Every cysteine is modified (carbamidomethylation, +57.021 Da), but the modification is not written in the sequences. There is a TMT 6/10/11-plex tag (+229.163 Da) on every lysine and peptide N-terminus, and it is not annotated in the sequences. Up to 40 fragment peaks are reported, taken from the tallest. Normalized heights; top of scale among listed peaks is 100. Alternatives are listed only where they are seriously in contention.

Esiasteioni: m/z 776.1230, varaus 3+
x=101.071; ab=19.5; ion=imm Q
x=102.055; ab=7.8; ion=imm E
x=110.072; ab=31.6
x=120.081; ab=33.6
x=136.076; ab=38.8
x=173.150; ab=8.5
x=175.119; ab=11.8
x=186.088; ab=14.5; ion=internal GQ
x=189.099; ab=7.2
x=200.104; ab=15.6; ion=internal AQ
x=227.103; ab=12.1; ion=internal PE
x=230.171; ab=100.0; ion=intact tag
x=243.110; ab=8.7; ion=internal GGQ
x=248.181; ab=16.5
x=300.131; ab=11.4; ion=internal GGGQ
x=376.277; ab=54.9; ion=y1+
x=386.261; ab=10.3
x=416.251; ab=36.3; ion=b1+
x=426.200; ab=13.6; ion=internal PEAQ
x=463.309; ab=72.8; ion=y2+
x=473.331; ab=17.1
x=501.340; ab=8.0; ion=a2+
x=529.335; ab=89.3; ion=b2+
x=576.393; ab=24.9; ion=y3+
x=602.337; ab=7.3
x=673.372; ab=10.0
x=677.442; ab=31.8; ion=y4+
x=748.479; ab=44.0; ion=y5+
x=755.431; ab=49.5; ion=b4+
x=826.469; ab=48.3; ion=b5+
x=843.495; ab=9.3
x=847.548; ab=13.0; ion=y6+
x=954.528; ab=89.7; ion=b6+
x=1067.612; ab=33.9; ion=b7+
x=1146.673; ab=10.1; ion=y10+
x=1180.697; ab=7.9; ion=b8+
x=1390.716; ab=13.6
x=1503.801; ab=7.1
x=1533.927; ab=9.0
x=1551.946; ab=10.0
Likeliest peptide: WIPEAQILGGGQVATLSK (confident)
Modified residues: only the fixed ones
Formula: C101[13C]8H178N24[15N]2O29
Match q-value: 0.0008
Source protein: Myotubularin-related protein 12 (MTMR12, Q9C0I1)
Protein's organism: Homo sapiens

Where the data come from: Biological source: Homo sapiens. Recorded for this sample: strain: iPSC line with NKX2-1 GFP and SFTPC tdTomato reporters; material: iPSC-derived alveolar epithelial type 2 cells; genotype: doxycycline-inducible KRAS G12D in AAVS1; extract: whole proteome; tmt mix: doxycycline vs vehicle. Proteins were cut into peptides with trypsin. Note that the instrument was Q Exactive HF-X. The software merged each recognised isotope cluster into one peak at charge 1.